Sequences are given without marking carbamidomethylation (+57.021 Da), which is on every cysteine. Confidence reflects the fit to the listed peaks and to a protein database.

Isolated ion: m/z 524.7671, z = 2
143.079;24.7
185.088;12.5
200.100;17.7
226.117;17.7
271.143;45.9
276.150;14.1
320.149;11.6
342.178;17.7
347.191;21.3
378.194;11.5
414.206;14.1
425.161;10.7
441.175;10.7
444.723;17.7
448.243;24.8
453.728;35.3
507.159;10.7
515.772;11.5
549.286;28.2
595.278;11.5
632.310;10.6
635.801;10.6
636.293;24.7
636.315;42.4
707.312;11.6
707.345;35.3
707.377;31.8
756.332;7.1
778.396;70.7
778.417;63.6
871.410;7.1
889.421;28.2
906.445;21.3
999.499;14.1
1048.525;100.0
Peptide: AAQAASTTAEK (prob. 99%)
Calculated monoisotopic mass: 1047.5197 Da; Precursor error: -0.0 ppm; Explained intensity: 66%; Backbone bonds with an ion: 8 of 10; Measured neutral mass: 1047.520 Da; Order taken from the database: E10-K11
What each peak is:
- b2, 143.079
- internal AQ, 200.100
- b3, 271.143
- y2, 276.150
- b4, 342.178
- y3, 347.191
- y9-H2O^2+, 444.723
- y4, 448.243
- y9^2+, 453.728
- precursor-H2O^2+, 515.772
- y5, 549.286
- y6, 636.315
- y7, 707.345
- y8, 778.396
- y9-NH3, 889.421
- y9, 906.445
- precursor, 1048.525

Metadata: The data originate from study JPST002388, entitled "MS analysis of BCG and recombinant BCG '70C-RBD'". The digestion used trypsin. Recorded on TripleTOF 5600.